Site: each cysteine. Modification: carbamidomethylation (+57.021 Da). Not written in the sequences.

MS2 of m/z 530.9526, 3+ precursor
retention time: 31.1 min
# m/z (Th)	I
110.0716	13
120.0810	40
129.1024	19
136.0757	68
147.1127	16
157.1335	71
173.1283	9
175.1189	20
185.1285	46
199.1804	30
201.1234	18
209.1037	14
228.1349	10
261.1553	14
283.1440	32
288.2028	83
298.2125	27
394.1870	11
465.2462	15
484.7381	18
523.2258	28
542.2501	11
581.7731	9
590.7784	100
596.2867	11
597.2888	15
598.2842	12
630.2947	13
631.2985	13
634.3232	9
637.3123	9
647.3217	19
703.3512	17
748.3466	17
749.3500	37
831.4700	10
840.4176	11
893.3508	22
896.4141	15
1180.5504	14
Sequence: AIIIPDGAHHYDLR (high)
Modified residues: none
Molecular formula: C72H111N21O20
Calculated monoisotopic mass: 1589.8314 Da
Matched intensity: 56%
Protein match: Lysosomal Pro-X carboxypeptidase (PSYICH_LOCUS5281, A0A9P0CR01)
Protein's organism: Psylliodes chrysocephalus
Residues whose order the peaks leave open: A1-I2, G7-A8, H10-D12
Fragment matches: 175.1189 -> y_1 +R, 288.2028 -> y_2 +L, 703.3512 -> y_5 +HYD, 840.4176 -> y_6 +H, 484.7381 -> y_8^2+ +GA, 542.2501 -> y_9^2+ +D, 1180.5504 -> y_10 +P, 590.7784 -> y_10^2+, 647.3217 -> y_11^2+ +I, 185.1285 -> b_2 +AI, 298.2125 -> b_3 +I, 581.7731 -> y_10-H2O^2+, 157.1335 -> a_2, 209.1037 -> int. AH, 110.0716 -> immonium H, 136.0757 -> immonium Y

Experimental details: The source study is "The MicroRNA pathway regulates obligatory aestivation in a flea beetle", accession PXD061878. The sample was obtained from Psylliodes chrysocephalus. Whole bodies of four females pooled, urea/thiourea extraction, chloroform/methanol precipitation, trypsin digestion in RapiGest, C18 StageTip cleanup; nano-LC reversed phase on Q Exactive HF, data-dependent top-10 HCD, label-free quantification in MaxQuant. Conditions of this sample: material: whole body, adult females (pool of 4). Digestion protease: trypsin. Ions fragmented via HCD.